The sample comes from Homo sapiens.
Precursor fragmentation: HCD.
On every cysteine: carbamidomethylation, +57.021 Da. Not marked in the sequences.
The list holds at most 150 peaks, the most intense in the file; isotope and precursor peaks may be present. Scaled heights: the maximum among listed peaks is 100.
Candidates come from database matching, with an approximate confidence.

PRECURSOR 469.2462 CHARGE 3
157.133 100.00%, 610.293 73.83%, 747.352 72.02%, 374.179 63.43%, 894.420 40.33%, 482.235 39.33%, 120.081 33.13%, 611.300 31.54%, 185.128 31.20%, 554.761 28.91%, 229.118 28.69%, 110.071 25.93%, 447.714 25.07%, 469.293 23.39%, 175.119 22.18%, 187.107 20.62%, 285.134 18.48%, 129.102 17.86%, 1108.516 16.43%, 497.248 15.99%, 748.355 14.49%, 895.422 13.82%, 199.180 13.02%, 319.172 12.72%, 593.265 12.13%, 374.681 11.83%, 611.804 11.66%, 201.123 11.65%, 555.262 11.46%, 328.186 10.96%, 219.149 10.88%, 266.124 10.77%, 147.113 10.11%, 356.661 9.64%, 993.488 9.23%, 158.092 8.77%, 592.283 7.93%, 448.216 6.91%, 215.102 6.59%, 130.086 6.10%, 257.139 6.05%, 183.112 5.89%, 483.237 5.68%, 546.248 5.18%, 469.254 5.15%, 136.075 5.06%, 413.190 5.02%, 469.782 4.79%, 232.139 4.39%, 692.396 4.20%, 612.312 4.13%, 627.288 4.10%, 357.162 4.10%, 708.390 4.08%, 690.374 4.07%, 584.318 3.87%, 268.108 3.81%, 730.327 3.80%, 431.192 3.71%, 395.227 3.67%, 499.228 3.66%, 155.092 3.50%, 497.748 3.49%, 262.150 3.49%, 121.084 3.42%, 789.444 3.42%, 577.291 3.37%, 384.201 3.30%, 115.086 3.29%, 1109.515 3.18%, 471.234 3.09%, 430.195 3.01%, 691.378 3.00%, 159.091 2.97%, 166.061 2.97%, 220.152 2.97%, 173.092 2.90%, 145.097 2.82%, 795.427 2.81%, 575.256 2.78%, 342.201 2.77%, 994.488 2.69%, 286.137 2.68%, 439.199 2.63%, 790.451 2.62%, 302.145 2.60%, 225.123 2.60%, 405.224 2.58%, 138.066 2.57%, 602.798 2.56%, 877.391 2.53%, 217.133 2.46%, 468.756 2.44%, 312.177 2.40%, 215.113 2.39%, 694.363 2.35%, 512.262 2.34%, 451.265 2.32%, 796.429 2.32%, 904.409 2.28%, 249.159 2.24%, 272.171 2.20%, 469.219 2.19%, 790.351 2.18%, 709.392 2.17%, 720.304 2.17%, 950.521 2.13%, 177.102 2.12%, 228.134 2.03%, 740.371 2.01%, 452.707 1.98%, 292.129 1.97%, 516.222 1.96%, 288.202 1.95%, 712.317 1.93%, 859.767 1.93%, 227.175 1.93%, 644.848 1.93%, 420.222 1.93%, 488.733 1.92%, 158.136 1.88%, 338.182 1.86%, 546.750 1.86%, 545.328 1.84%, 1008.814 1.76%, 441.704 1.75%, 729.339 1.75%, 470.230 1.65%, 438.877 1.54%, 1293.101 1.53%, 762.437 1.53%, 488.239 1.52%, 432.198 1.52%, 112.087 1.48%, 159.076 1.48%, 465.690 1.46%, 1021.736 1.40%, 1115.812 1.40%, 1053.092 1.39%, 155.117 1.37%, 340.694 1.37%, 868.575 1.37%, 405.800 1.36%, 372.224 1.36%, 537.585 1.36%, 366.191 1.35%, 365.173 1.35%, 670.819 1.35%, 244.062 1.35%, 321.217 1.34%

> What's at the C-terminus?
Arginine [R].

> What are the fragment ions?
110.071 = immonium H, 112.087 = immonium R-NH3, 120.081 = immonium F, 121.084 = immonium F iso1, 136.075 = immonium Y, 157.133 = a2, 158.092 = y1-NH3, 158.136 = a2 iso1, 175.119 = y1, 185.128 = b2, 187.107 = internal DV-CO, 199.180 = internal LI-CO, 201.123 = internal ID-CO, 215.102 = internal DV, 215.113 = y2-NH3, 227.175 = internal LI, 229.118 = internal ID, 232.139 = y2, 257.139 = internal FH-CO, 266.124 = internal HQ, 285.134 = internal FH, 286.137 = internal FH iso1, 292.129 = internal QY, 302.145 = y3-NH3, 319.172 = y3, 328.186 = internal IDV, 342.201 = internal LID, 365.173 = y6-H2O++, 374.179 = y6++, 374.681 = y6++ iso1, 384.201 = internal VFH, 395.227 = b4-H2O, 413.190 = internal FHQ, 439.199 = y7-NH3++, 447.714 = y7++, 448.216 = y7++ iso1, 482.235 = y4, 483.237 = y4 iso1, 488.239 = y8-H2O++, 488.733 = y8-NH3++, 497.248 = y8++, 497.748 = y8++ iso1, 499.228 = internal DVFH, 512.262 = internal VFHQ, 516.222 = internal HQYS, 546.248 = y9-NH3++, 546.750 = y9-NH3++ iso1, 554.761 = y9++, 555.262 = y9++ iso1, 592.283 = y5-H2O, 593.265 = y5-NH3, 610.293 = y5, 611.300 = y5 iso1, 729.339 = y6-H2O, 730.327 = y6-NH3, 747.352 = y6, 748.355 = y6 iso1, 877.391 = y7-NH3, 894.420 = y7, 895.422 = y7 iso1, 993.488 = y8, 994.488 = y8 iso1, 1108.516 = y9, 1109.515 = y9 iso1

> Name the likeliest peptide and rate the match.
{"ALIDVFHQYSGR": "very high"}